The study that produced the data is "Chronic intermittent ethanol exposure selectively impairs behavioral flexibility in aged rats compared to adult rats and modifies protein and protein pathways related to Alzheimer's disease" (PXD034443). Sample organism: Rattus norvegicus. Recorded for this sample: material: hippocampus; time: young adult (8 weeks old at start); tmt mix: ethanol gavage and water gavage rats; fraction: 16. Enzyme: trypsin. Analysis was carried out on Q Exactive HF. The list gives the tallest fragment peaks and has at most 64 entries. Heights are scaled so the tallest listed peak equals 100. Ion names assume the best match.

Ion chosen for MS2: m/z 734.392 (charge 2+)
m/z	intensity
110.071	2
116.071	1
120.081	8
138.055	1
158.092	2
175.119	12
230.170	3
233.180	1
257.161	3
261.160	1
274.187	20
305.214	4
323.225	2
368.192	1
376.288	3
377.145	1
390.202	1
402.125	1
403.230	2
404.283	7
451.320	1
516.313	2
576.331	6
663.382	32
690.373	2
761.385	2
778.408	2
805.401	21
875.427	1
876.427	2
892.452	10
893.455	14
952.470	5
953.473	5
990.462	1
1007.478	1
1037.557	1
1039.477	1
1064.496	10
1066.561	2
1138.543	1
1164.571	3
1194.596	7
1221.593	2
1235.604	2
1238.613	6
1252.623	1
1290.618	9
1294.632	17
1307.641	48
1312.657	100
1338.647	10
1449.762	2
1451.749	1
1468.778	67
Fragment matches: 120.08 imm. F; 158.09 y1-NH3; 175.12 y1; 257.16 y2-NH3; 274.19 y2; 305.21 tag ion; 376.29 a1; 377.15 NDF internal; 390.20 FLE internal; 402.13 GDND internal; 403.23 y3; 404.28 b1; 516.31 y4; 576.33 b3; 663.38 y5; 690.37 b4; 761.39 y6-NH3; 778.41 y6; 805.40 b5; 875.43 y7-NH3; 892.45 y7; 952.47 b6; 953.47 b6 13C; 1007.48 y8; 1064.50 y9; 1194.60 b8
ID: (+304.21)-VGDNDFLEVR (99%)
Modifications: a TMTpro tag on the N-terminus
Matched intensity: 36%
Bond coverage: 9 of 9
Source protein: GTP-binding protein 1 (Gtpbp1, D2XV59)
Location: 153-162
Organism: Rattus norvegicus
Measured neutral mass: 1466.769 Da
Order not shown by the fragments: none